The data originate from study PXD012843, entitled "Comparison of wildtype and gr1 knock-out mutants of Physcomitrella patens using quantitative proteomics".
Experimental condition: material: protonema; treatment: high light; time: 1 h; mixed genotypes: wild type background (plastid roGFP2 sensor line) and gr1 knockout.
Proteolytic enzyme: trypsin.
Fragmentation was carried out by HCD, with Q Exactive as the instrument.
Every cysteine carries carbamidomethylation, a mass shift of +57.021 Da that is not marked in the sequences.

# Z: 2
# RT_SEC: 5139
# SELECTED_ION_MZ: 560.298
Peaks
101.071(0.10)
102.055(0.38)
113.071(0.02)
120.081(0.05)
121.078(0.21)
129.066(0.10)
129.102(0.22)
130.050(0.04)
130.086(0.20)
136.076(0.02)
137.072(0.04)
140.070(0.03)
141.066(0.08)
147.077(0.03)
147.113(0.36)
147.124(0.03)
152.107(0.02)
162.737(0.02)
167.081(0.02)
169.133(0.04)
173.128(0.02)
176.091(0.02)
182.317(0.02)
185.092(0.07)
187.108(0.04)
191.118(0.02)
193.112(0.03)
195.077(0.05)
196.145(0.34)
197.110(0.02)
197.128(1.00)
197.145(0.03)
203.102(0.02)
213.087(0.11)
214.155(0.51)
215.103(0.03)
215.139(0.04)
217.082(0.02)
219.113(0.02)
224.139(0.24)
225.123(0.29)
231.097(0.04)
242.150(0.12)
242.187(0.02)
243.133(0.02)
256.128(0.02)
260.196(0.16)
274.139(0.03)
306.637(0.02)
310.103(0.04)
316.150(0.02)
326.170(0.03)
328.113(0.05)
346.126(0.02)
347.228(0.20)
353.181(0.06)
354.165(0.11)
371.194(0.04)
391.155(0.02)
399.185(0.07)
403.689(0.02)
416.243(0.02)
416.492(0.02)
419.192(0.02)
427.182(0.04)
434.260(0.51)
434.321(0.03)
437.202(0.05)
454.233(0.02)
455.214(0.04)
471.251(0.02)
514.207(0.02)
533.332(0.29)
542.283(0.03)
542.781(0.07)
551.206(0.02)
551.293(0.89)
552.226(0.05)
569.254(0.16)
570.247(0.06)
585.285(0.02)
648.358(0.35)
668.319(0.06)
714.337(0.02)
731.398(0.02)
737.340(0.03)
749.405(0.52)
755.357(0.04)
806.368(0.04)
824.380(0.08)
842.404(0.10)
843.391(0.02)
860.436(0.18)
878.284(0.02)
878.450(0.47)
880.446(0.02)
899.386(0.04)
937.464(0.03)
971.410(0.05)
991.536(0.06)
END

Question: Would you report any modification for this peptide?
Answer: None to report.

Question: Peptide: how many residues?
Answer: The peptide has 10 residues.

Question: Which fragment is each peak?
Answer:
101.071,a1
102.055,imm(E)
129.102,y1-H2O
130.086,y1-NH3
147.113,y1
187.108,int. VS
203.102,int. ET-CO
213.087,int. ET-H2O
214.155,a2
215.103,int. DV
215.139,int. LE-CO
217.082,int. TD
224.139,b2-H2O
225.123,b2-NH3
231.097,int. ET
242.150,b2
242.187,y2-H2O
243.133,int. LE
256.128,int. VSS-H2O
260.196,y2
274.139,int. VSS
316.150,int. TDV
328.113,int. ETD-H2O
346.126,int. ETD
347.228,y3
353.181,b3-H2O
354.165,b3-NH3
371.194,b3
416.243,y4-H2O
434.260,y4
454.233,b4-H2O
455.214,b4-NH3
533.332,y5
551.293,parent-H2O++
569.254,b5-H2O
570.247,b5-NH3
648.358,y6
668.319,b6-H2O
731.398,y7-H2O
749.405,y7
755.357,b7-H2O
842.404,b8-H2O
860.436,y8-H2O
878.450,y8
991.536,y9

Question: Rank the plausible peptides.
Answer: QLETDVSSLK, high, 99%